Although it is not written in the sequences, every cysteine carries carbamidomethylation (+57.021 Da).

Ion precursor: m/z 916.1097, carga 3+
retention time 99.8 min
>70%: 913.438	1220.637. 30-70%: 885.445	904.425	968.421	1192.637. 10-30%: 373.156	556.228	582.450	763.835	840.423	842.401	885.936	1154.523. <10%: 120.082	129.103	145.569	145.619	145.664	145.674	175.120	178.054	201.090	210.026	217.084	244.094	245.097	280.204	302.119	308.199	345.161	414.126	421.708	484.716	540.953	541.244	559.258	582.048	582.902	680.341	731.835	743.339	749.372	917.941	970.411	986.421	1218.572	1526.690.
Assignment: ARDAAEEVAPPLPM[Oxidation]GASVPSIDSMM[Dioxidation]R
Est. probability: 20%
Other candidates: ARDAAEEVAPPLPM[Oxidation]GASVPSIDSM[Dioxidation]MR, probability 20%; anything else, probability 60%
Labelled peaks (top candidate): 175.120 [y1]; 201.090 [AE internal]; 245.097 [PM[Oxidation] internal]; 302.119 [PM[Oxidation]G internal]; 308.199 [PPL internal]; 373.156 [PM[Oxidation]GA internal]; 421.708 [b8 2+]; 484.716 [y8 2+]; 556.228 [y4]; 559.258 [PM[Oxidation]GASV internal]; 743.339 [b7]; 763.835 [y14 2+]; 840.423 [b17 2+]; 842.401 [b8]; 885.445 [a9]; 913.438 [b9]; 968.421 [y8]; 1154.523 [y10]; 1192.637 [a12]; 1220.637 [b12]; 1526.690 [y14]

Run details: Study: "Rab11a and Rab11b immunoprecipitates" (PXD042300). Biological source: Homo sapiens. The study maps the protein interaction networks of the small GTPases RAB11A and RAB11B separately. FLAG-tagged RAB11A or RAB11B was expressed in HEK293T cells, immunoprecipitated, separated by SDS-PAGE and analysed by LC-MS/MS to find interactors unique to each paralog. The sample: strain: HEK293T; material: cell lysate immunoprecipitate; genotype: transient overexpression of 3xFLAG-RAB11B; treatment: pull-down bait: FLAG-RAB11B; extract: anti-FLAG M2 immunoprecipitate, SDS-PAGE in-gel trypsin digest. Protease: trypsin. Data were collected with HCD fragmentation on Q Exactive HF.